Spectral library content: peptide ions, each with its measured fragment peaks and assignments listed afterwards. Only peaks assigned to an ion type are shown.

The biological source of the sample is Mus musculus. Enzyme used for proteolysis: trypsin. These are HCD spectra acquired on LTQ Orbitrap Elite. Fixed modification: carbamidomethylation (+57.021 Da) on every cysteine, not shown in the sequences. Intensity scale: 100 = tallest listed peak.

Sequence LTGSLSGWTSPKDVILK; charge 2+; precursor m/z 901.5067
129.102   100 [y1-H2O], 147.113   49 [y1], 187.145   24 [a2], 215.139   44 [b2]
260.196   57 [y2], 341.182   32 [b4-H2O], 359.194   27 [b4], 440.248   26 [internal PKDV]
454.268   28 [b5-H2O], 541.291   41 [b6-H2O], 553.330   27 [internal PKDVI], 666.417   43 [internal PKDVIL]
794.434   23 [y15 2+], 812.525   54 [y7], 892.496   36 [parent-H2O 2+], 899.556   44 [y8]
972.467   22 [b10-H2O], 1000.604   68 [y9], 1243.697   54 [y11], 1330.728   69 [y12]
1429.724   30 [b14]
Confidence in the match: 99%

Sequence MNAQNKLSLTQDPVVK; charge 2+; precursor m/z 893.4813
129.102   32 [y1-H2O], 147.112   18 [y1], 169.133   24 [internal PV-CO], 197.127   28 [internal PV]
200.102   9 [internal AQ], 228.170   9 [y2-H2O], 243.144   11 [internal NK], 244.093   8 [internal QD]
246.090   32 [b2], 246.180   40 [y2], 296.197   13 [internal PVV], 317.126   20 [b3]
442.301   100 [y4], 445.189   7 [b4], 557.329   12 [y5], 672.829   8 [b12 2+]
685.384   10 [y6], 770.928   9 [y14 2+], 782.392   11 [b7-H2O], 783.382   13 [b7-NH3]
786.431   26 [y7], 800.404   28 [b7], 884.958   19 [parent-NH3 2+], 899.507   11 [y8]
986.543   43 [y9], 1099.620   30 [y10], 1227.728   11 [y11], 1327.616   12 [b12-NH3]
1341.753   14 [y12], 1344.653   24 [b12], 1540.783   7 [b14]
Confidence in the match: 99%

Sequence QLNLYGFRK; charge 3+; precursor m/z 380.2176
120.081   16 [Imm-F], 129.102   14 [y1-H2O], 130.086   5 [y1-NH3], 136.076   92 [Imm-Y]
147.113   7 [y1], 200.140   24 [internal LN-CO], 214.155   6 [a2], 224.140   8 [b2-H2O]
225.124   9 [b2-NH3], 228.135   10 [internal LN], 242.150   5 [b2], 254.156   14 [y4 2+]
335.688   19 [y5 2+], 338.183   37 [b3-H2O], 339.168   27 [b3-NH3], 356.194   7 [b3]
361.199   6 [internal GFR], 374.214   13 [parent-H2O 3+], 392.230   9 [y6 2+], 440.738   18 [y7-NH3 2+]
449.251   9 [y7 2+], 450.282   9 [y3], 451.268   30 [b4-H2O], 490.279   6 [y4-NH3]
507.305   100 [y4], 670.368   51 [y5], 783.451   5 [y6]
Confidence in the match: 99%

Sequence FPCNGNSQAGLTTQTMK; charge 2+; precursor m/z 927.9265
120.080   36 [Imm-F], 129.102   78 [y1-H2O], 130.087   22 [y1-NH3], 133.043   31 [Imm-C(cam)]
147.113   63 [y1], 217.134   61 [a2], 245.128   29 [b2], 258.091   40 [internal PC]
278.155   84 [y2], 372.133   51 [internal PCN], 379.202   80 [y3], 405.160   44 [b3]
543.201   33 [internal PCNGN], 608.315   84 [y5], 709.359   59 [y6], 845.886   53 [y16-NH3 2+]
854.400   100 [y16 2+], 879.467   90 [y8], 950.499   76 [y9], 1078.577   36 [y10]
1165.581   53 [y11], 1450.695   47 [y14], 1593.704   37 [y15-NH3]
Confidence in the match: 99%

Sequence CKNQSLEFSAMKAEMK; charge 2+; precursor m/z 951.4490
129.101   100 [y1-H2O], 133.042   15 [a1], 147.112   15 [y1], 243.107   16 [internal NQ]
260.140   17 [y2-H2O], 271.120   37 [b2-H2O], 272.104   34 [b2-NH3], 278.151   42 [y2]
289.131   60 [b2], 329.181   8 [internal QSL], 330.135   8 [internal NQS], 385.161   8 [b3-H2O]
386.145   14 [b3-NH3], 389.182   19 [y3-H2O], 403.172   38 [b3], 407.192   14 [y3]
460.218   12 [y4-H2O], 478.228   44 [y4], 514.204   10 [b4-NH3], 531.232   17 [b4]
600.255   8 [b5-H2O], 601.238   7 [b5-NH3], 606.322   34 [y5], 618.271   15 [b5]
714.317   8 [b6-NH3], 731.344   11 [b6], 737.358   25 [y6], 804.367   7 [b14-NH3 2+]
807.385   7 [y14 2+], 808.393   23 [y7], 843.354   9 [b7-NH3], 860.386   15 [b7]
877.405   11 [y8-H2O], 878.393   11 [b15 2+], 895.423   35 [y8], 942.434   18 [parent-H2O 2+]
942.927   39 [parent-NH3 2+], 990.435   8 [b8-NH3], 1007.450   13 [b8], 1042.487   36 [y9]
1076.467   8 [b9-H2O], 1094.496   7 [b9], 1154.527   7 [y10-NH3], 1165.514   10 [b10]
1171.529   41 [y10], 1284.606   30 [y11], 1296.562   10 [b11], 1371.638   39 [y12]
1482.661   15 [y13-NH3], 1499.695   14 [y13], 1596.706   8 [y14-NH3], 1613.734   39 [y14]
1624.698   7 [b14]
Confidence in the match: 99%